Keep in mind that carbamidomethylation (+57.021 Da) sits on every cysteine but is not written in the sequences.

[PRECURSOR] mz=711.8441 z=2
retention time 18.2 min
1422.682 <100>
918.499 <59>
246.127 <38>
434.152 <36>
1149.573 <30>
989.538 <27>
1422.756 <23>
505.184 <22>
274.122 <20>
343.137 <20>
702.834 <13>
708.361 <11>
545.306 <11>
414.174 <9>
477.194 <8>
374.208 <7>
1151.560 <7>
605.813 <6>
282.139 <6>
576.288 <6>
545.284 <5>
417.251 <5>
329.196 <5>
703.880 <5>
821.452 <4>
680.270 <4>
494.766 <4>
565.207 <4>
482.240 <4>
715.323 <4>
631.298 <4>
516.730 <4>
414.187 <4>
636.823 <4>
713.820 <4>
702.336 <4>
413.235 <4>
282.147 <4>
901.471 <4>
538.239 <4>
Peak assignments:
y3+: 417.25
y4+: 545.31
y5+: 708.36
y6+: 821.45
y7+: 918.50
y8+: 989.54
y9+: 1149.57
b2+: 274.12
b3+: 434.15
b4+: 505.18
b6+: 715.32
y7-NH3+: 901.47
a2+: 246.13
a4+: 477.19
precursor-H2O++: 702.83
precursor+: 1422.68
int PLY: 374.21
First choice: CICAPLYQELR
Conf.: 99%
PTMs: only the fixed ones | Precursor mass error: -4.1 ppm | Explained intensity: 73% | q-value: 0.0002 | Source protein: Bifunctional purine biosynthesis protein PurH (purH, B2URE6) | Peptide ends: one end was not made by the enzyme | Order not fixed by the main ion series: C1-I2, E9-R11

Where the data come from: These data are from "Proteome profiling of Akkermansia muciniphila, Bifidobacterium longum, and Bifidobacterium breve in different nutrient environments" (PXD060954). The material is from Akkermansia muciniphila ATCC BAA-835. Sample conditions: strain: ATCC BAA-835; treatment: monoculture; medium: BHI base medium; material: cell pellet; time: 24 h. Digest: trypsin. The mass spectrometer used for acquisition was timsTOF Pro.